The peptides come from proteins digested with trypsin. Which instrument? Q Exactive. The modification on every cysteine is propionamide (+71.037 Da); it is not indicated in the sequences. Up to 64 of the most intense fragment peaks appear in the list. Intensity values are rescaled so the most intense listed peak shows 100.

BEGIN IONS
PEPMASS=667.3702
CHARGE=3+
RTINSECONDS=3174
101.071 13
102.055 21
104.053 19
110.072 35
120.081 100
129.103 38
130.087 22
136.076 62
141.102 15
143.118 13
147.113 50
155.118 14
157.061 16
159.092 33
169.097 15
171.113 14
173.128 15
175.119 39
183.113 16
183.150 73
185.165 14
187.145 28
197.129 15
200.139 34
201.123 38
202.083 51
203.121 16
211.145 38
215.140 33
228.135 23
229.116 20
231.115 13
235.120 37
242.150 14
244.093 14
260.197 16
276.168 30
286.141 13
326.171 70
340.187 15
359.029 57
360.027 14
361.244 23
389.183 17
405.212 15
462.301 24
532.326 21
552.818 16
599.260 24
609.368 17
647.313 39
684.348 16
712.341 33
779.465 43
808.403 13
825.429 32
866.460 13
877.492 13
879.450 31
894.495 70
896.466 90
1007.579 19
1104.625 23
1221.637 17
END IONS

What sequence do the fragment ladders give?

Converting the precursor at m/z 667.3702 (3+) to neutral mass gives 1999.089 Da.

The y-ion series, read from the C-terminus, with a start of 19.018 (water plus a proton):
y1 147.113: +128.095 = K
y2 260.197: +113.084 = L/I
y3 361.244: +101.047 = T
y4 462.301: +101.057 = T
y5 609.368: +147.067 = F
y7 779.465: +170.097 = a gap (could be A + V, or G + L/I, in either order)
y8 894.495: +115.030 = D
y9 1007.579: +113.084 = L/I
y10 1104.625: +97.046 = P
Going from the last y ion to the whole peptide (MH+): 895.47 = a gap of unknown composition

b ladder (N-terminus first), start = proton (1.007):
b2 202.083: +201.076 = a gap (could be N + S, in either order)
b? 599.260: +397.177 = a gap of unknown composition
b? 712.341: +113.081 = L/I
b? 825.429: +113.088 = L/I
b? 896.466: +71.037 = A
b? 1221.637: +325.171 = a gap of unknown composition

Reading, N- to C-terminus: <gap 201.076><gap 397.177>LLAPLD<gap 170.097>FTTLK (unresolved stretches are given as masses). L stands for leucine or isoleucine, which have the same mass.

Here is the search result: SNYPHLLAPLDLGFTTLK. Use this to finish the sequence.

201.076 = SN (calculated 201.075)
397.177 = YPH (calculated 397.175)
170.097 = LG (calculated 170.106)
Total: 1999.078 Da calculated, 1999.089 Da from the precursor.

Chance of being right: 99%
Peak identities: {"imm F": 120.081, "b8": 896.466, "internal PL-CO": 183.150, "internal PLD": 326.171, "y8": 894.495, "imm Y": 136.076, "b2": 202.083, "y1": 147.113, "y7": 779.465, "y1-H2O": 129.103, "internal PL": 211.145, "internal PH": 235.120, "imm H": 110.072, "internal TL": 215.140, "b6": 712.341, "b7": 825.429, "b8-NH3": 879.450, "internal TL-CO": 187.145, "y4": 462.301, "b5": 599.260, "y3": 361.244, "y10": 1104.625, "y1-NH3": 130.087, "internal PHLLA": 532.326, "y9": 1007.579, "y5": 609.368, "b11": 1221.637, "y2": 260.197, "y10^2+": 552.818, "a6": 684.348, "internal AP-CO": 141.102, "internal TL-H2O": 197.129, "internal AP": 169.097, "internal LG": 171.113, "internal LG-CO": 143.118, "internal DLG": 286.141, "b7-NH3": 808.403}